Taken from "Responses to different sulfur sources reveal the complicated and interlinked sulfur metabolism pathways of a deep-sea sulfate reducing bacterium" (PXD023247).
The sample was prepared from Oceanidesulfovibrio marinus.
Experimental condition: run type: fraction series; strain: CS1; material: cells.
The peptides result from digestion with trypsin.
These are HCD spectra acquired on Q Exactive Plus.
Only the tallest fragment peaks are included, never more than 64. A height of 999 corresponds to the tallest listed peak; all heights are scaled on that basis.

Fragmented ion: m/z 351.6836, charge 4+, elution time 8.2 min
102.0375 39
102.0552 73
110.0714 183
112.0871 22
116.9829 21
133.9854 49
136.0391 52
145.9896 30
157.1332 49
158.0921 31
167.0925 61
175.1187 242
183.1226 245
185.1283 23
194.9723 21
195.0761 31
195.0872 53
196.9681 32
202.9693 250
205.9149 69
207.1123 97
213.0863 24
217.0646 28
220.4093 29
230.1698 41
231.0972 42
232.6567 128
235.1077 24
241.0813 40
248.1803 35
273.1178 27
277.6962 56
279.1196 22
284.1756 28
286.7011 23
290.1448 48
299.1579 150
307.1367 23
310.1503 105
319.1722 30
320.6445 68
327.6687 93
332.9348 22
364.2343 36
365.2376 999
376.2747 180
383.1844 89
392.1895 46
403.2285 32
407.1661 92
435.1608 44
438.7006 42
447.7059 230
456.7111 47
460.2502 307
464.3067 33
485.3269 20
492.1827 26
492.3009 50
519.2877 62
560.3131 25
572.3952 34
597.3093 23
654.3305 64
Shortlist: {"(+229.16)-YVEEGHGIDR": "almost certain"}
Monoisotopic mass: 1402.7044 Da | Error: +0.6 ppm | Matched intensity: 56% | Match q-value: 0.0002 | From protein: Tungsten ABC transporter substrate-binding protein (DQK91_04890, A0A6P1ZKL6) | Residues: 90-99 | Taxon: Oceanidesulfovibrio marinus | Order not shown by the fragments: Y1-V2
Interpreted peaks:
102.0375 39 n/a
102.0552 73 immonium E
110.0714 183 immonium H
112.0871 22 immonium R-NH3
116.9829 21 n/a
133.9854 49 n/a
136.0391 52 n/a
145.9896 30 n/a
157.1332 49 n/a
158.0921 31 y1-NH3
167.0925 61 int. GH-CO
175.1187 242 y1
183.1226 245 n/a
185.1283 23 n/a
194.9723 21 n/a
195.0761 31 n/a
195.0872 53 int. GH
196.9681 32 n/a
202.9693 250 n/a
205.9149 69 n/a
207.1123 97 n/a
213.0863 24 n/a
217.0646 28 n/a
220.4093 29 n/a
230.1698 41 intact tag
231.0972 42 n/a
232.6567 128 n/a
235.1077 24 n/a
241.0813 40 n/a
248.1803 35 n/a
273.1178 27 y2-NH3
277.6962 56 n/a
279.1196 22 n/a
284.1756 28 n/a
286.7011 23 n/a
290.1448 48 y2
299.1579 150 y5++
307.1367 23 n/a
310.1503 105 n/a
319.1722 30 n/a
320.6445 68 n/a
327.6687 93 y6++
332.9348 22 n/a
364.2343 36 n/a
365.2376 999 a1
376.2747 180 n/a
383.1844 89 y7-H2O++
392.1895 46 y7++
403.2285 32 y3
407.1661 92 n/a
435.1608 44 n/a
438.7006 42 n/a
447.7059 230 y8-H2O++
456.7111 47 y8++
460.2502 307 y4
464.3067 33 a2
485.3269 20 n/a
492.1827 26 n/a
492.3009 50 b2
519.2877 62 n/a
560.3131 25 n/a
572.3952 34 n/a
597.3093 23 y5
654.3305 64 y6